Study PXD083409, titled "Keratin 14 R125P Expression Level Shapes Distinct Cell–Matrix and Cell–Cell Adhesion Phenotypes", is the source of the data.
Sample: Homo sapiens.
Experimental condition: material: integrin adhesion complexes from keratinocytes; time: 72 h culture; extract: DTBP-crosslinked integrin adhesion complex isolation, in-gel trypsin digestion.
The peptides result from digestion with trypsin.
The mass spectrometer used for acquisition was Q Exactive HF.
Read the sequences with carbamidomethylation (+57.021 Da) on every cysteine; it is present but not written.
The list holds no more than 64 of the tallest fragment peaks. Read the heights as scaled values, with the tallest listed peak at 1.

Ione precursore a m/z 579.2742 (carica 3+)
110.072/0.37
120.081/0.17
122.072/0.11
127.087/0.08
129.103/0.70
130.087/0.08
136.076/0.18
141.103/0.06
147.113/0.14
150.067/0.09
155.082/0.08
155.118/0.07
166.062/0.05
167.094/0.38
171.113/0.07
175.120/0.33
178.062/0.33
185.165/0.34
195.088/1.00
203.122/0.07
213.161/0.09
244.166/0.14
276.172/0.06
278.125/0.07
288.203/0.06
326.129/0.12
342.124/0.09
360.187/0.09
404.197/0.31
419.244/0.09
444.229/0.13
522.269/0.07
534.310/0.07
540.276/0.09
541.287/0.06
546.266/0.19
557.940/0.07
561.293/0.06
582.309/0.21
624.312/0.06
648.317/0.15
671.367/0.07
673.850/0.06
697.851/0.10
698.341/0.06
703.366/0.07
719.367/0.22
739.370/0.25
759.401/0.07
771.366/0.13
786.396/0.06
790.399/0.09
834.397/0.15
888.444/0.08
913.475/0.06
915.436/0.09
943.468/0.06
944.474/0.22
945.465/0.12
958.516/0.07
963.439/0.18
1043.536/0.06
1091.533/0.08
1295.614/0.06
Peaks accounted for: 175.12 y1 +R | 288.20 y2 +L | 419.24 y3 +M | 582.31 y4 +Y | 719.37 y5 +H | 360.19 y5^2 | 834.40 y6 +D | 963.44 y7 +E | 1091.53 y8 +K | 546.27 y8^2 | 1295.61 y10 +GF | 648.32 y10^2 | 697.85 y11^2 +V | 771.37 y12^2 +M[Oxidation] | 195.09 b2 +GH | 342.12 b3 +M[Oxidation] | 739.37 y12-CH4SO^2 | 278.13 b3-CH4SO | 167.09 a2 | 557.94 p-CH4SO^3 | 276.17 int(FK) | 110.07 H immonium | 120.08 F immonium | 136.08 Y immonium
Proposed sequence: GHM[Oxidation]VGFKEDHYMLR
Reliability: 99%
PTMs: oxidation on M3 | Molecular formula: C76H114N22O21S2 | Calculated monoisotopic mass: 1734.7970 Da | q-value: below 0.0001 | Source protein: Integrin beta-4 (ITGB4, P16144) | Protein positions: 752-765 | Organism: Homo sapiens | Order not shown by the fragments: G1-H2, G5-F6